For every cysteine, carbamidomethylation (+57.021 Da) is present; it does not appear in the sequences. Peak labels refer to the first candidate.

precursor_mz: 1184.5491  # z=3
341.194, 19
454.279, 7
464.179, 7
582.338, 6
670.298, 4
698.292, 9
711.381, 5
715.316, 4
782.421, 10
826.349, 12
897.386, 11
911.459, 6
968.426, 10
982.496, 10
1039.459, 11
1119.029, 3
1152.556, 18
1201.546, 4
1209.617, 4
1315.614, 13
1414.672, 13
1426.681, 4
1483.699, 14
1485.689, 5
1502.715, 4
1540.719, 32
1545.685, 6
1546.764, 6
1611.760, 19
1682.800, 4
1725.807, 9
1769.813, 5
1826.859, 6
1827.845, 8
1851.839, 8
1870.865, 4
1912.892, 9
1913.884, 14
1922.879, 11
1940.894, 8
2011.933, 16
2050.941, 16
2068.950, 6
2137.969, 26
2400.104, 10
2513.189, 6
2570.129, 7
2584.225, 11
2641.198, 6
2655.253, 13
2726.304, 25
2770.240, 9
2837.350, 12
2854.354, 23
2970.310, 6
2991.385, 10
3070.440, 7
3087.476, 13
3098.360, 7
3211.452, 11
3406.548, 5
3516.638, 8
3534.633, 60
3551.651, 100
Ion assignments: y3 +HGK = 341.194, y4 +L = 454.279, y5 +Q = 582.338, y6 +E = 711.381, y7 +A = 782.421, y8 +E = 911.459, y9 +A = 982.496, y12 +GGL = 1209.617, y14 +GC = 1426.681, y15 +G = 1483.699, y16 +G = 1540.719, y17 +A = 1611.760, y18 +A = 1682.800, y19 +S = 1769.813, y20 +G = 1826.859, y21 +S = 1913.884, y22 +H = 2050.941, y23 +S = 2137.969, y24^2 +V = 1119.029, y25 +Y = 2400.104, y26 +L = 2513.189, y27 +A = 2584.225, y28 +A = 2655.253, y29 +A = 2726.304, y30 +Q = 2854.354, b4 = 464.179, b6 +PH = 698.292, b7 +Q = 826.349, b8 +A = 897.386, b9 +A = 968.426, b10 +A = 1039.459, b11 +L = 1152.556, b12 +Y = 1315.614, b13 +V = 1414.672, b16 +SHS = 1725.807, b19 +GSA = 1940.894, b20 +A = 2011.933, b21 +G = 2068.950, b27 = 2570.129, b28 +A = 2641.198, b29 +E = 2770.240, b31 +AE = 2970.310, b32 +Q = 3098.360, b33 +L = 3211.452, y30-NH3 = 2837.350, y32-H2O = 3070.440, b18-H2O = 1851.839, b19-H2O = 1922.879, a6 = 670.298, a19 = 1912.892, precursor = 3551.651
Rank 1: YGENPHQAAALYVSHSGSAAGGGCGGLAEAEQLHGK - secure
Chemical formula: C150H227N47O52S | Precursor error: -0.8 ppm | Share of listed intensity explained: 82% | Bond coverage: 26 of 35 | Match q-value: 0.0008 | Taxon: Streptomyces rimosus | Measured neutral mass: 3550.625 Da

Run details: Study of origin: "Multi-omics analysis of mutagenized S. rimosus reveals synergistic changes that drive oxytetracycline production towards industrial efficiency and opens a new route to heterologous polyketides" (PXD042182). The specimen is from Streptomyces rimosus subsp. rimosus. Experimental condition: material: cells. Enzyme: trypsin. MS/MS acquired on Q Exactive HF. These are deconvoluted peaks, so an ion of higher charge, the precursor included, can appear at its 1+ m/z.